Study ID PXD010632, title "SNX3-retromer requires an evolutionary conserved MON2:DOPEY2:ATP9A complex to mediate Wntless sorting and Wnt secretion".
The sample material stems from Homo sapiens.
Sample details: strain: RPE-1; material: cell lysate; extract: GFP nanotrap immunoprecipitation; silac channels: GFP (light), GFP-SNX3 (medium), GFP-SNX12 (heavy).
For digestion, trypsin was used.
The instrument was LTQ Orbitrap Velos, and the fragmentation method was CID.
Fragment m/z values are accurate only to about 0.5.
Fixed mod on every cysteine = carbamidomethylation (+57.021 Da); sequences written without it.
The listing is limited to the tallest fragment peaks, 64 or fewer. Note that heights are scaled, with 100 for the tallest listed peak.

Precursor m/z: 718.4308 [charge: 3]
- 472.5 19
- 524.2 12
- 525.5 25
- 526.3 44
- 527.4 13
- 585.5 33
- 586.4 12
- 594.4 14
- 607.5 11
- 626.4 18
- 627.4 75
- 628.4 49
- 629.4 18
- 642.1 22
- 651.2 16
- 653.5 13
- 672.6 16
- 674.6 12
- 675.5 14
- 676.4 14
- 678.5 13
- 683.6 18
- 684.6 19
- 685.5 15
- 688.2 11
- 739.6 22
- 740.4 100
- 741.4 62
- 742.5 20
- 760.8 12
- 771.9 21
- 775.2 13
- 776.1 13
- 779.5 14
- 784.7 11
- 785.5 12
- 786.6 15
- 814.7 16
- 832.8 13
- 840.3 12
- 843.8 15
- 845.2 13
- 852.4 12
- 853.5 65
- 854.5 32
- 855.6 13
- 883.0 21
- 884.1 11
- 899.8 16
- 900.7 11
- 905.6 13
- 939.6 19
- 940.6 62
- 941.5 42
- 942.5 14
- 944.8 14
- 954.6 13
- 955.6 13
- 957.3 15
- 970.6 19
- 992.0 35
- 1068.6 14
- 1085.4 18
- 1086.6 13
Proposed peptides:
1) LK[Label:2H(4)]LLLQGEADQSLLTFIDK[Label:2H(4)], 0.99
Mods: a SILAC label on K2 and a SILAC label on K19 | Molecular formula: C98H157[2H]8N23O30 | Theoretical neutral mass: 2152.2595 Da | Mass error: +5.1 ppm | Share of listed intensity explained: 45% | Backbone bonds with an ion: 10 of 18 | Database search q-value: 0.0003 | Protein: DNA-dependent protein kinase catalytic subunit (PRKDC, P78527) | Protein positions: 3049-3067 | Taxon: Homo sapiens | Measured neutral mass: 2152.271 Da
Interpreted peaks:
* 740.4 = y(6)+
* 627.4 = y(5)+
* 853.5 = y(7)+
* 741.4 = y(6)+ iso1
* 940.6 = y(8)+
* 526.3 = y(4)+
* 941.5 = y(8)+ iso1
* 585.5 = b(5)+
* 854.5 = y(7)+ iso1
* 970.6 = b(9)+
* 814.7 = b(15)++
* 944.8 = b(17)++
* 1068.6 = y(9)+
* 527.4 = y(4)+ iso1
* 954.6 = y(17)++
* 586.4 = b(5)+ iso1
* 607.5 = b(11)++